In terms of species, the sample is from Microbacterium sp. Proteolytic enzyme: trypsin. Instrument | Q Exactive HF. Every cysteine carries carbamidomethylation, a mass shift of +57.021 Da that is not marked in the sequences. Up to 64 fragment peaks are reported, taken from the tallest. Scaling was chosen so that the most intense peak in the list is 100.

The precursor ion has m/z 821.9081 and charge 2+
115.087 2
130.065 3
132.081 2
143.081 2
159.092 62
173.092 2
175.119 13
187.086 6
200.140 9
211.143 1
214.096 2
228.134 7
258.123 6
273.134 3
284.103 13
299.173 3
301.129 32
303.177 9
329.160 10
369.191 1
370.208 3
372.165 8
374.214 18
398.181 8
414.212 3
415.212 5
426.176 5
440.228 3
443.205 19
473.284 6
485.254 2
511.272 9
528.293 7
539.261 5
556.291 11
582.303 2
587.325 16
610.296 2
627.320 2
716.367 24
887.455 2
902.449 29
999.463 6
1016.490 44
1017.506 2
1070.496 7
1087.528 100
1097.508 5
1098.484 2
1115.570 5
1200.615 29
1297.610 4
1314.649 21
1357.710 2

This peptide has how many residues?
Residue count: 14.

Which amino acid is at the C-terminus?
R, that is, arginine.

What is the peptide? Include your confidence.
AAWNIANWENVAQR, 99%

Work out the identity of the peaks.
115.087	a2
143.081	b2
159.092	immonium W
175.119	y1
200.140	int NI-CO
228.134	int NI
258.123	int AW
273.134	int WN-CO
299.173	int NIA
301.129	int WN
303.177	y2
329.160	b3
372.165	int AWN
374.214	y3
414.212	int WNI
426.176	b4-NH3
443.205	b4
473.284	y4
485.254	int AWNI
528.293	a5
539.261	b5-NH3
556.291	b5
587.325	y5
610.296	b6-NH3
627.320	b6
716.367	y6
902.449	y7
999.463	y8-NH3
1016.490	y8
1070.496	y9-NH3
1087.528	y9
1200.615	y10
1314.649	y11

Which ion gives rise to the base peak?
m/z 1087.528 is y9: the last 9 residues (ANWENVAQR), charge 1+.